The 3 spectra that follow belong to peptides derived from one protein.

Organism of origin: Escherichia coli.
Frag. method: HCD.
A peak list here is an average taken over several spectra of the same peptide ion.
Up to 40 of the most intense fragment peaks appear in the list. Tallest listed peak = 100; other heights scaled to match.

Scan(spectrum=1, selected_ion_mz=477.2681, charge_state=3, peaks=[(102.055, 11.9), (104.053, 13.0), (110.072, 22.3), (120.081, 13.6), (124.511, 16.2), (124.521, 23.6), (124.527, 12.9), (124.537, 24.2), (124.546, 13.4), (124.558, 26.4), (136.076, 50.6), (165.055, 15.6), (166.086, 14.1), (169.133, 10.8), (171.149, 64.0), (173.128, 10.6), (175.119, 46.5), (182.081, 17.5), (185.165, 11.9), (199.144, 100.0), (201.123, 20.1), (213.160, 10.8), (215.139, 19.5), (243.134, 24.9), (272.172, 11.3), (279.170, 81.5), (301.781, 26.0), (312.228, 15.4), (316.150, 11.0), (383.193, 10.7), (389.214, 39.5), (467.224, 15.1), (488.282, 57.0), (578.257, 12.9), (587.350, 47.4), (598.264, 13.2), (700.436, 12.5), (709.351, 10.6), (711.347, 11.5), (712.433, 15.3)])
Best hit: LSDLETAIVVVDR
Assignment confidence: 99%
Matched peaks: {"imm E": 102.06, "a2": 173.13, "y1": 175.12, "b2": 201.12, "int(IVV)": 312.23, "b3": 316.15, "y3": 389.21, "y4": 488.28, "y5": 587.35, "y6": 700.44}

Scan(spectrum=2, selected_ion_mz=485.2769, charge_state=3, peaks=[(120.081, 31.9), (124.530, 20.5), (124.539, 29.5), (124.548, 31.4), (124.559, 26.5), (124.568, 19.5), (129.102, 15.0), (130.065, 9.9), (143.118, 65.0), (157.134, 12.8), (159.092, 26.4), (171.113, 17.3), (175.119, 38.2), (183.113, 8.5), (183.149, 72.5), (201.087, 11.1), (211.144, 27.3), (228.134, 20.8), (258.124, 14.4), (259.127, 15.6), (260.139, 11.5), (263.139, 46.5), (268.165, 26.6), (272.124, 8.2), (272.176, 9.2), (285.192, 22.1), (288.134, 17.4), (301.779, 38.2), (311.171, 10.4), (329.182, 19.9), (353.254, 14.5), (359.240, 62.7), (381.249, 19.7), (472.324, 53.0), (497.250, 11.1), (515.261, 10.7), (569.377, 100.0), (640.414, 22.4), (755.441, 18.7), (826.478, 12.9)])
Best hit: LNTWIADAPIALR
Assignment confidence: 99%
Matched peaks: {"imm W": 159.09, "y1": 175.12, "int(PI-28)": 183.15, "int(PI)": 211.14, "b2": 228.13, "int(TW-28)": 260.14, "y5^2": 285.19, "int(TW)": 288.13, "b3-18": 311.17, "b3": 329.18, "y3": 359.24, "y4": 472.32, "b4-18": 497.25, "b4": 515.26, "y5": 569.38, "y6": 640.41, "y7": 755.44, "y8": 826.48}

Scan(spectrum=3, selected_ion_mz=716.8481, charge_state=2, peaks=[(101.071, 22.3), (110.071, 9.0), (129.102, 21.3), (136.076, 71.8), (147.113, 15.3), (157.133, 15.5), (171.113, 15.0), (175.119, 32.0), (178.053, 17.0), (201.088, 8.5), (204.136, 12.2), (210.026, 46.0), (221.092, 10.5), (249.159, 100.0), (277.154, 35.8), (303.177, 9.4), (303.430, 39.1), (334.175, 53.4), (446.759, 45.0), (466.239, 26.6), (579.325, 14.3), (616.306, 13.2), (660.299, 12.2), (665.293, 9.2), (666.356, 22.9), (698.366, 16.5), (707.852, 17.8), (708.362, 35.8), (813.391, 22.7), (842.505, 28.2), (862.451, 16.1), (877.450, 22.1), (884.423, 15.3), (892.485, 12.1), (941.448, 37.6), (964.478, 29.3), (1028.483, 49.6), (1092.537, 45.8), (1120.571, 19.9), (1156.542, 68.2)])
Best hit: LYGASGAM(ox)SIYQR
Assignment confidence: 99%
Matched peaks: {"imm Q": 101.07, "imm Y": 136.08, "y1": 175.12, "int(YG)": 221.09, "a2": 249.16, "b2": 277.15, "y2": 303.18, "b3": 334.18, "y3": 466.24, "y4": 579.33, "y12^2": 660.30, "y5": 666.36, "y6": 813.39, "y8-64": 877.45, "y7": 884.42, "y8": 941.45, "y9-64": 964.48, "y9": 1028.48, "y11-64": 1092.54, "y11": 1156.54}

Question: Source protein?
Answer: Penicillin-binding protein 1B (mrcB, P02919).

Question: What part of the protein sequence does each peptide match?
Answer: LSDLETAIVVVDR (467-479), LNTWIADAPIALR (529-541), LYGASGAMSIYQR (733-745).

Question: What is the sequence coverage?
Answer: 39/844 residues (5%).